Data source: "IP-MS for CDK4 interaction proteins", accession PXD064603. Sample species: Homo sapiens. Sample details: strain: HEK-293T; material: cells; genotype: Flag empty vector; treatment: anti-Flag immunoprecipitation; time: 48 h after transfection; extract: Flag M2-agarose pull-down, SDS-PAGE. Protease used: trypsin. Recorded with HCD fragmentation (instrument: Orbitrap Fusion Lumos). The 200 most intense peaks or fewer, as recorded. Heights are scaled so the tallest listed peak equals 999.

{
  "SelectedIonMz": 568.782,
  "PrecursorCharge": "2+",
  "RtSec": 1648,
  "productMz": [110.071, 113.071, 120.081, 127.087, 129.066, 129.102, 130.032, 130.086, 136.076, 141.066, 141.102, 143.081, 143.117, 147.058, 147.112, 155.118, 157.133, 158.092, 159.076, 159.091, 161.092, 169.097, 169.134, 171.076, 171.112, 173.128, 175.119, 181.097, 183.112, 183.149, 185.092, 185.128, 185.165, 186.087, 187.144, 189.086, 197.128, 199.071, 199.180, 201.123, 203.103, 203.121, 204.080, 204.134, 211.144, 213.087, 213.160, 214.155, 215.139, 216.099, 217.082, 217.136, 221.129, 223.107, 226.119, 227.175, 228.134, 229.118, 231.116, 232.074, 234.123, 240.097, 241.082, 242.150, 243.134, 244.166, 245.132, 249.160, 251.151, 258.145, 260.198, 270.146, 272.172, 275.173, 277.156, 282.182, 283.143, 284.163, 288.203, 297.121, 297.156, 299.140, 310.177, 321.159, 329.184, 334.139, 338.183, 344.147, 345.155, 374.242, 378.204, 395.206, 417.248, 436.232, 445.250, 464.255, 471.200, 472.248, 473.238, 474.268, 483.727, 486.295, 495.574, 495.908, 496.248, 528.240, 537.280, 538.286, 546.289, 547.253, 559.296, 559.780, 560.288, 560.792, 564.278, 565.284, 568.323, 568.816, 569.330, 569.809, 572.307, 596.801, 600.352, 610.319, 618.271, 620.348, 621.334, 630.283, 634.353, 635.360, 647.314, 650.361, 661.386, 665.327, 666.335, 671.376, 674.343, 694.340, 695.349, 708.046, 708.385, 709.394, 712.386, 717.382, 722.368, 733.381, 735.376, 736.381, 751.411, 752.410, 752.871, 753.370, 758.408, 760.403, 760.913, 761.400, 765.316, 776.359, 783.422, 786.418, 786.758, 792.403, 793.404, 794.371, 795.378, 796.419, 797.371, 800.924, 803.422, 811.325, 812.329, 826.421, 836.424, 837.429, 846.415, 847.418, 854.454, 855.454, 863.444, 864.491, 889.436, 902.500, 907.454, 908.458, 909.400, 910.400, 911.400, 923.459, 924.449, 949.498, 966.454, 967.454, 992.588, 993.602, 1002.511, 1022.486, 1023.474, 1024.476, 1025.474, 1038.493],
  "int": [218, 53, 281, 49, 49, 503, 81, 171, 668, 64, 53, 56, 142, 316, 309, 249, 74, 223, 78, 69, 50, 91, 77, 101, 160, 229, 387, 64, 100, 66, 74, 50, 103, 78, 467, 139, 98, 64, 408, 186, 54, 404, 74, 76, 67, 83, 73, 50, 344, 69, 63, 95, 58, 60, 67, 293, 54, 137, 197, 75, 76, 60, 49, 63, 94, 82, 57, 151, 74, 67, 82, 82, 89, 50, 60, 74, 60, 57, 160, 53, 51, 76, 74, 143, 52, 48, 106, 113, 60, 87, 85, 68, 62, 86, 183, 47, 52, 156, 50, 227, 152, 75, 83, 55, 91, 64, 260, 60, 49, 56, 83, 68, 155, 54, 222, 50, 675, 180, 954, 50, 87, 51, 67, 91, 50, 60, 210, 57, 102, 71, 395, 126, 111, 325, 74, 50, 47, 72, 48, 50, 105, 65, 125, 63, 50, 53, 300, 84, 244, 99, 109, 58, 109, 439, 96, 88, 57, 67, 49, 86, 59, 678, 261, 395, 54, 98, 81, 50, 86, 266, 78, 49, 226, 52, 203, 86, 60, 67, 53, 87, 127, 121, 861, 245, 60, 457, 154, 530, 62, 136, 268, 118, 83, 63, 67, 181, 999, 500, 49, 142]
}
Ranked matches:
* IGC[Propionamide]GNFGELR, 0.90
Molecular formula: C48H77N15O15S | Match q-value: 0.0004
Assigned peaks:
175.119,y1 +R
288.203,y2 +L
417.248,y3 +E
474.268,y4 +G
621.334,y5 +F
735.376,y6 +N
792.403,y7 +G
966.454,y8 +C[Propionamide]
483.727,y8++
1023.474,y9 +G
171.112,b2 +IG
345.155,b3 +C[Propionamide]
158.092,y1-NH3
143.117,a2
559.780,precursor-H2O++
334.139,int(FGE)
120.081,imm(F)
736.381,y6 isotope
793.404,y7 isotope
967.454,y8 isotope
1024.476,y9 isotope
1025.474,y9 2nd isotope